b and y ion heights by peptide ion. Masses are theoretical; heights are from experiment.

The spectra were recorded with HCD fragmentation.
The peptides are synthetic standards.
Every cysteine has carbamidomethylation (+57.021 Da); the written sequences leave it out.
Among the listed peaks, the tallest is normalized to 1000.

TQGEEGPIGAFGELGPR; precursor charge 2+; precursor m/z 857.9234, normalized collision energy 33
175.119 : 438 [y1]
230.114 : 364 [b2]
287.135 : 194 [b3]
329.193 : 171 [y3]
442.277 : 104 [y4]
628.341 : 227 [y6]
775.410 : 246 [y7]
846.447 : 267 [y8]
903.468 : 1000 [y9]
1113.605 : 439 [y11]
1170.627 : 547 [y12]
1299.669 : 320 [y13]
1485.733 : 251 [y15]

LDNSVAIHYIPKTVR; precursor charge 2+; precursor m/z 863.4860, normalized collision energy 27
175.119 : 132 [y1]
343.161 : 18 [b3]
375.235 : 25 [y3]
430.193 : 82 [b4]
507.298 : 87 [y8(2+)]
529.262 : 71 [b5]
563.840 : 26 [y9(2+)]
599.359 : 261 [y10(2+)]
600.299 : 124 [b6]
600.383 : 620 [y5]
648.893 : 93 [y11(2+)]
692.409 : 78 [y12(2+)]
749.430 : 643 [y13(2+)]
806.944 : 29 [y14(2+)]
850.442 : 275 [b8]
876.530 : 547 [y7]
1013.589 : 1000 [y8]
1197.710 : 379 [y10]
1296.779 : 28 [y11]

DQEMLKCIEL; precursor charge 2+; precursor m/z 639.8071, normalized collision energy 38
132.102 : 819 [y1]
244.093 : 1000 [b2]
373.135 : 917 [b3]
374.229 : 103 [y3]
504.176 : 396 [b4]
534.259 : 95 [y4]
617.260 : 120 [b5]
905.386 : 386 [b7]
1018.470 : 90 [b8]

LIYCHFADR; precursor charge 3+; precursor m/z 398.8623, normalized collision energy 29
175.119 : 242 [y1]
181.095 : 235 [y3(2+)]
227.175 : 105 [b2]
290.146 : 43 [y2]
323.159 : 551 [y5(2+)]
361.183 : 209 [y3]
403.174 : 516 [y6(2+)]
484.706 : 1000 [y7(2+)]
508.251 : 411 [y4]
541.248 : 337 [y8(2+)]
645.310 : 635 [y5]
805.341 : 273 [y6]
968.404 : 42 [y7]